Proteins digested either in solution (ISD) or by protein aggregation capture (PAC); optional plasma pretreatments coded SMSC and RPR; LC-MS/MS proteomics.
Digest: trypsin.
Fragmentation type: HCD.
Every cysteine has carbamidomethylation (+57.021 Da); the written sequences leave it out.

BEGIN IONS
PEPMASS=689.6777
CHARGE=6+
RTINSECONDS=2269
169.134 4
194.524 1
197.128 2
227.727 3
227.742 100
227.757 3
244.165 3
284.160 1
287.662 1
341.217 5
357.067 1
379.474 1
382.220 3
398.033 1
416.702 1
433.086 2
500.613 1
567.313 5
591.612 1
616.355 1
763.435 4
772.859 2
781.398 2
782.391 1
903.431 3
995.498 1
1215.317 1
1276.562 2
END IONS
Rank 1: APSHQGPVEPDPMLSFTPVTLQSRPEPSSGDGAPVPEPPK (prob. 60%)
Fragment annotation:
y3 341.22
y5 567.31
y7 763.44
y7++ 382.22
b9 903.43
y2 244.17
y23+++ 781.40
y5++ 284.16